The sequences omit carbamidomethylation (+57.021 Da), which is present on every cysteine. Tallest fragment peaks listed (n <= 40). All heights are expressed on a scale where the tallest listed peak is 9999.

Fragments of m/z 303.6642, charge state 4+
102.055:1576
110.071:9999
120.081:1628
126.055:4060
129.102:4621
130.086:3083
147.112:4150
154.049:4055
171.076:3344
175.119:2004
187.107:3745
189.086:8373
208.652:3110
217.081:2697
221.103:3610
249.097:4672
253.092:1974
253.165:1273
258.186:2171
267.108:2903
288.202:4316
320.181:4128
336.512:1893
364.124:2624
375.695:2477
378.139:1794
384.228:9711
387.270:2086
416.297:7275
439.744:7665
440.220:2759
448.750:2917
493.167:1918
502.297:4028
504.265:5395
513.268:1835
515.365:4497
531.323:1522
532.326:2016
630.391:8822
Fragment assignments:
102.055: imm E
110.071: imm H
129.102: y1-18
130.086: y1-17
147.112: y1
187.107: b2
189.086: int(SE-28)
208.652: y3^2
217.081: int(SE)
249.097: int(EH-18)
253.092: int(HD)
258.186: y4^2
267.108: int(EH)
384.228: y6^2
416.297: y3
439.744: y7-18^2
448.750: y7^2
504.265: y8-18^2
513.268: y8^2
515.365: y4
630.391: y5
Candidates, best first:
#1 VSEEHDVLRK (0.99)
Modifications: none
Elemental formula: C51H86N16O18
Monoisotopic mass: 1210.6306 Da
Precursor error: -2.4 ppm
Share of listed intensity explained: 66%
Backbone bonds with an ion: 7 of 9
Taxon: Homo sapiens
Neutral mass: 1210.628 Da
Order taken from the database: V1-S2, L8-R9

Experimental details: Species: Homo sapiens. Experimental condition: material: colorectal tissue, microdissected cells (FFPE); clinical group: normal mucosa. Cleaved with trypsin. Fragmentation was carried out by HCD.